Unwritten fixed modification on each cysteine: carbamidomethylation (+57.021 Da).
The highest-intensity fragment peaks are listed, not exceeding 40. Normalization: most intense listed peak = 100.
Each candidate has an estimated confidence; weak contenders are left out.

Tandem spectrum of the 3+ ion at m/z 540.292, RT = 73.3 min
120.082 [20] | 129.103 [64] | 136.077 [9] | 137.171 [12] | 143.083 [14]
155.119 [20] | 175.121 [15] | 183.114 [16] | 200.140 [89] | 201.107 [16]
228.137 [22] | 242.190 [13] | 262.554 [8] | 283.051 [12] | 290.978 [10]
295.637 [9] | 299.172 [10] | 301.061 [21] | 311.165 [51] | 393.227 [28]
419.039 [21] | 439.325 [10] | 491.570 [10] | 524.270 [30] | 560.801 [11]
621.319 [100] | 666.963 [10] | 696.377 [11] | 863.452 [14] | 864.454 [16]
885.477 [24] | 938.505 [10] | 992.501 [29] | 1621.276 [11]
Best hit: NLASLKEEIPMAFR
Est. probability: 99%
Mods: none
Theoretical neutral mass: 1617.8549 Da
Cleavages seen: 10 of 13
Precursor neutral mass: 1617.854 Da
Annotation: [(175.121, "y1"), (393.227, "y3"), (524.270, "y4"), (621.319, "y5"), (311.165, "y5(2+)"), (863.452, "y7"), (992.501, "y8"), (560.801, "y9(2+)"), (696.377, "y12(2+)"), (228.137, "b2"), (299.172, "b3"), (885.477, "b8"), (200.140, "a2"), (242.190, "int LK"), (120.082, "imm F")]

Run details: The sample was prepared from Arabidopsis thaliana. Digested with trypsin. Run on Orbitrap Exploris 480, fragmented with HCD.